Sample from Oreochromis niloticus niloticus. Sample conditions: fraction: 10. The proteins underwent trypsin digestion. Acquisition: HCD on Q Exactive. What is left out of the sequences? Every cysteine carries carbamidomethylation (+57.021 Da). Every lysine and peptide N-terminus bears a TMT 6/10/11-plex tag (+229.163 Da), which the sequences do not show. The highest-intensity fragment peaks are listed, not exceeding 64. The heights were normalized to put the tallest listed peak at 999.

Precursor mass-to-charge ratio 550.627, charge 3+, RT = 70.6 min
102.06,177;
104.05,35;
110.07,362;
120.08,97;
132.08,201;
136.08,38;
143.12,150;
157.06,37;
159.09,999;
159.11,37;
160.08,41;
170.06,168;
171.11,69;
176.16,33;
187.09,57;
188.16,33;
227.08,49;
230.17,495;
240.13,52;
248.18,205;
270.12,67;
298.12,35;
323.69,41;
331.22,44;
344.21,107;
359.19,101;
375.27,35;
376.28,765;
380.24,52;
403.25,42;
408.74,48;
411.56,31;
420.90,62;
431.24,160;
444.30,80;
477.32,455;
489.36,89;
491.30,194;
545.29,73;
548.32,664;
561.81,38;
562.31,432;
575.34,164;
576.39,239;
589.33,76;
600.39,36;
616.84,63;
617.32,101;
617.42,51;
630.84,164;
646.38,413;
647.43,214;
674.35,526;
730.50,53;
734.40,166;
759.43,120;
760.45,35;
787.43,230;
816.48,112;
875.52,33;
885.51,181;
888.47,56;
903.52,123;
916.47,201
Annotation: y1 +K = 376.28; y2 +D = 491.30; y3 +G = 548.32; y4 +W = 734.40; b1 +N = 344.21; b2 +S = 431.24; b3 +W = 617.32; b4 +G = 674.35; b5 +L = 787.43; b6 +E = 916.47; y4-NH3(2+) = 359.19; a2 = 403.25; a3 = 589.33; a5 = 759.43; a6 = 888.47; internal GL-CO = 143.12; internal GL = 171.11; immonium E = 102.06; immonium W = 159.09; cleaved tag = 230.17
Assignment: NSWGLEWGDK
Assignment confidence: high
Lower-ranked matches: none in contention
Mods: only the fixed ones
Molecular formula: C70[13C]8H114N16[15N]2O21
Calculated monoisotopic mass: 1648.8615 Da
Intensity explained: 52%
Bond coverage: 9 of 9
Measured neutral mass: 1648.859 Da